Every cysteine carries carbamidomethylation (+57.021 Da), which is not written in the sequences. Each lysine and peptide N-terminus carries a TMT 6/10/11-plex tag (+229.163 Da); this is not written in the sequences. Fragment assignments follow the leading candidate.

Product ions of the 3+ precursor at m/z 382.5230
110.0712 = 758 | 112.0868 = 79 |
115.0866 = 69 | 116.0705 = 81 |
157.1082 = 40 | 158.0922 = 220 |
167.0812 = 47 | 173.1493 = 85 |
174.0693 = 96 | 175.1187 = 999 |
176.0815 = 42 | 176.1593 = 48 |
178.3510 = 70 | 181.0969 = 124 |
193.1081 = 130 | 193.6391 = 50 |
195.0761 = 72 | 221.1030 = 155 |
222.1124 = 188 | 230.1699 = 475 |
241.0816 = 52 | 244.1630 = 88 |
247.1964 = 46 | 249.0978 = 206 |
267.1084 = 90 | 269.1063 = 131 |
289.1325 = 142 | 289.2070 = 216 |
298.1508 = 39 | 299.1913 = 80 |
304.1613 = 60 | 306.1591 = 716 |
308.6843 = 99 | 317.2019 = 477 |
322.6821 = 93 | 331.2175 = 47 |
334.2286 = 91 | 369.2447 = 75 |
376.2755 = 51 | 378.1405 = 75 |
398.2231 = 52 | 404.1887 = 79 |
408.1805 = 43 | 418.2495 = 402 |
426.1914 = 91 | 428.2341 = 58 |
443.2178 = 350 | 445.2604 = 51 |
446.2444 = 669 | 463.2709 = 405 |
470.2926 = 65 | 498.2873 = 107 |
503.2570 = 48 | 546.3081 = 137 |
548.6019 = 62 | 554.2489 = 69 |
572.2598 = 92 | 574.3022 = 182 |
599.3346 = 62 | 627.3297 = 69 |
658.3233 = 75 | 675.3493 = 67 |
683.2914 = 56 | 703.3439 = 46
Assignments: 110.0712 is immonium H, 112.0868 is immonium R-NH3, 157.1082 is y1-H2O, 158.0922 is y1-NH3, 175.1187 is y1, 222.1124 is y3²⁺, 230.1699 is whole tag, 249.0978 is int. EH-H2O, 267.1084 is int. EH, 269.1063 is int. HM, 289.1325 is y2-NH3, 289.2070 is a1, 306.1591 is y2, 317.2019 is b1, 418.2495 is a2, 426.1914 is y3-NH3, 428.2341 is b2-H2O, 443.2178 is y3, 446.2444 is b2, 546.3081 is a3, 554.2489 is y4-H2O, 572.2598 is y4, 574.3022 is b3, 675.3493 is a4, 683.2914 is y5-NH3, 703.3439 is b4
Likeliest peptide: SEQEHMR
Estimated probability: 99%
Modified residues: only the fixed ones | Explained intensity: 69% | Cleavages seen: 6 of 6 | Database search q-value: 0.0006 | From protein: Serine/threonine-protein kinase LMTK2 (LMTK2, Q8IWU2) | Observed mass: 1144.547 Da

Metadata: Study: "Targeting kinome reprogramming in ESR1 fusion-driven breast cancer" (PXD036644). The study's record names Homo sapiens and Mus musculus. Experimental condition: material: patient-derived xenograft tumor; clinical group: ER-positive breast cancer; fraction: 04. Enzymatic digestion was performed using trypsin. These are HCD spectra acquired on LTQ Orbitrap.